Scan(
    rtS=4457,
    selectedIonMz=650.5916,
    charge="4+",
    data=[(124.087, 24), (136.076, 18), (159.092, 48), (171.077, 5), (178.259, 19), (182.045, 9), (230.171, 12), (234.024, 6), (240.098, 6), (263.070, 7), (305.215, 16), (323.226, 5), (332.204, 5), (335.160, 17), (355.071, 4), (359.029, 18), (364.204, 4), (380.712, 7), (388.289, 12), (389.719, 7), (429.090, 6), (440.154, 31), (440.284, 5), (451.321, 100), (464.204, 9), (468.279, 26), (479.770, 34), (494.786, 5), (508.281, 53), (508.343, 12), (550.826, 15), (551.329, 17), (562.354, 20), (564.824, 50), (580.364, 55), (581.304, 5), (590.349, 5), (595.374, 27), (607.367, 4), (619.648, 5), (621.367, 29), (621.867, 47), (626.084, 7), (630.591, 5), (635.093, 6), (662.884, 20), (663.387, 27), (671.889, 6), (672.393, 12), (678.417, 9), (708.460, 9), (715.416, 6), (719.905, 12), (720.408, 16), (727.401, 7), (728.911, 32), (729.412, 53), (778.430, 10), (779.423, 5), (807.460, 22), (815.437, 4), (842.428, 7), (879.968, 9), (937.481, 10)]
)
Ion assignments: 451.321 -> y1 | 580.364 -> y2 | 727.401 -> y3 | 364.204 -> y3++ | 842.428 -> y4 | 468.279 -> b1 | 678.417 -> b3 | 479.770 -> b5++ | 508.281 -> b6++ | 564.824 -> b7++ | 621.367 -> b8++ | 671.889 -> b9++ | 728.911 -> b10++ | 562.354 -> y2-H2O | 332.204 -> y3-CH4SO++ | 778.430 -> y4-CH4SO | 662.884 -> b9-H2O++ | 719.905 -> b10-H2O++ | 440.284 -> a1 | 263.070 -> internal DM[Oxidation] | 136.076 -> imm(Y) | 159.092 -> imm(W) | 305.215 -> whole tag | 663.387 -> b9-H2O++ M+1 | 720.408 -> b10-H2O++ M+1 | 729.412 -> b10++ M+1
Peptide matches:
1. [TMTpro]-YPIE[Methyl]HGIITNWDDM[Oxidation]EK[TMTpro] (40%)
2. other (60%)
Precursor neutral mass: 2598.337 Da

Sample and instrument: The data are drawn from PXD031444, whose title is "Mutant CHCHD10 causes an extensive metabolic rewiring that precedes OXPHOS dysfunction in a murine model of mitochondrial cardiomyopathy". Organism: Mus musculus. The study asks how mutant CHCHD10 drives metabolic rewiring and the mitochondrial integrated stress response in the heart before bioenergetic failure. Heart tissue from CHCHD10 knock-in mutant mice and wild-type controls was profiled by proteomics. Heart tissue was minced, homogenized and lysed in 9 M urea, 50 mM Tris pH 8 with phosphatase and protease inhibitors. LC-MS/MS was run on an Orbitrap Fusion Lumos. Experimental condition: material: heart. Enzyme: trypsin. Fragment spectra were generated by HCD and measured on Orbitrap Fusion Lumos.